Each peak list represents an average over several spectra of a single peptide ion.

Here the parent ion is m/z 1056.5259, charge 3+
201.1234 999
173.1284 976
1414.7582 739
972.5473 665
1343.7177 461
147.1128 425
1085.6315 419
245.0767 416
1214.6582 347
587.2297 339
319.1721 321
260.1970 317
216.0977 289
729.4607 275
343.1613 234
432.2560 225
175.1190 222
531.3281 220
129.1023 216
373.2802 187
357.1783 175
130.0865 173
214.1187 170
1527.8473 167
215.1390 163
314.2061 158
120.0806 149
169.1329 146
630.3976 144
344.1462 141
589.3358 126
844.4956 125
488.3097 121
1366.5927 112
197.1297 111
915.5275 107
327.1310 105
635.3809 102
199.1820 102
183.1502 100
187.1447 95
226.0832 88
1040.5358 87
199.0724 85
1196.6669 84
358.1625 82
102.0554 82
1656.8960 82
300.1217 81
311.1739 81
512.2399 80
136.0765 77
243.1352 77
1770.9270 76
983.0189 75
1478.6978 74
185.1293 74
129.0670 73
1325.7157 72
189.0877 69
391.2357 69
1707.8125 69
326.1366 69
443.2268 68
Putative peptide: SLLTNETSELDLLDQRPF[+0.9840]DQTDFDILK
Certainty: high
Other possibilities: nothing close
PTMs: deamidation on F18
Elemental formula: C139H219N33O51
Theoretical neutral mass: 3166.5558 Da
Source protein: Uncharacterized protein YheO (yheO, P64624)
Taxon: Escherichia coli
Residues whose order the peaks leave open: S1-L2, T4-L10, L12-D22
Interpreted peaks:
201.1234 999 b(2)
173.1284 976 a(2)
1414.7582 739 ?
972.5473 665 ?
1343.7177 461 ?
147.1128 425 y(1)
1085.6315 419 ?
245.0767 416 ?
1214.6582 347 ?
587.2297 339 ?
319.1721 321 ?
260.1970 317 y(2)
216.0977 289 ?
729.4607 275 ?
343.1613 234 ?
432.2560 225 ?
175.1190 222 ?
531.3281 220 ?
129.1023 216 y(1)-H2O
373.2802 187 y(3)
357.1783 175 LDQ internal
130.0865 173 y(1)-NH3
214.1187 170 ?
1527.8473 167 ?
215.1390 163 ?
314.2061 158 b(3)
120.0806 149 imm. F
169.1329 146 ?
630.3976 144 ?
344.1462 141 ?
589.3358 126 ?
844.4956 125 ?
488.3097 121 y(4)
1366.5927 112 ?
197.1297 111 ?
915.5275 107 ?
327.1310 105 ?
635.3809 102 y(5)
199.1820 102 ?
183.1502 100 ?
187.1447 95 y(3)++
226.0832 88 ?
1040.5358 87 y(17)++
199.0724 85 ?
1196.6669 84 ?
358.1625 82 ELD internal
102.0554 82 imm. E
1656.8960 82 ?
300.1217 81 ?
311.1739 81 ?
512.2399 80 ?
136.0765 77 ?
243.1352 77 ?
1770.9270 76 ?
983.0189 75 y(16)++
1478.6978 74 y(12)-NH3
185.1293 74 ?
129.0670 73 ?
1325.7157 72 ?
189.0877 69 ?
391.2357 69 ?
1707.8125 69 ?
326.1366 69 ?
443.2268 68 ?

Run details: The sample was obtained from Escherichia coli. The peptide ions were fragmented by HCD.